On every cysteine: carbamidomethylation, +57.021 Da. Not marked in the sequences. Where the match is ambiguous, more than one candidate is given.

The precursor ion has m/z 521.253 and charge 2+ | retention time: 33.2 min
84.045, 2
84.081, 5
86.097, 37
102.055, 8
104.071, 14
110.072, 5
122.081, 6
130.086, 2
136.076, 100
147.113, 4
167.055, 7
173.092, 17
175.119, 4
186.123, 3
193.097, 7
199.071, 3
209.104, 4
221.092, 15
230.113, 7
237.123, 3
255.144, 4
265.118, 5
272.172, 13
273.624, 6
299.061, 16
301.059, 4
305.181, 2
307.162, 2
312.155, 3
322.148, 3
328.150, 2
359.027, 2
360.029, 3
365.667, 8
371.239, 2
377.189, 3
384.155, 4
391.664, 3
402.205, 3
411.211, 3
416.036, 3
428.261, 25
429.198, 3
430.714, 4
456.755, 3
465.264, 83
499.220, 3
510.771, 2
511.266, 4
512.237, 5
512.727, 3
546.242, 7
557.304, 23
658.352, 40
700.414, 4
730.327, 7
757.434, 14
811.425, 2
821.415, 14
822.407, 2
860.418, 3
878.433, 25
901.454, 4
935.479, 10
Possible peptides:
1. YGYTEGVPR - secure
Theoretical neutral mass: 1040.4927 Da
Explained intensity: 48%
Bonds covered: 8 of 8
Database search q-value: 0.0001
Protein: Sll1306 protein (sll1306, P73597)
Residues: 90-98
Taxon: Synechocystis sp.
Order not fixed by the main ion series: none
Peak identities: y(1) +R (175.119) | y(2) +P (272.172) | y(3) +V (371.239) | y(4) +G (428.261) | y(5) +E (557.304) | y(6) +T (658.352) | y(7) +Y (821.415) | y(7)²⁺ (411.211) | y(8) +G (878.433) | b(2) +YG (221.092) | b(3) +Y (384.155) | y(2)-NH3 (255.144) | y(7)-H2O²⁺ (402.205) | y(8)-H2O (860.418) | y(8)-H2O²⁺ (430.714) | a(2) (193.097) | internal YT-CO (237.123) | internal YT (265.118) | imm E-H2O (84.045) | imm E (102.055) | imm Y (136.076)

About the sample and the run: Taxon: Synechocystis sp. PCC 6803 substr. GT-S. The study aims to model the structure of the cyanobacterial phycobilisome core and its coupling to the photosystems. Isolated phycobilisome core preparations were cross-linked with an isotope-coded cross-linker, and the cross-links were identified by mass spectrometry. The cross-link restraints were combined with homology modeling. The protease used was trypsin. Spectra from Q Exactive HF.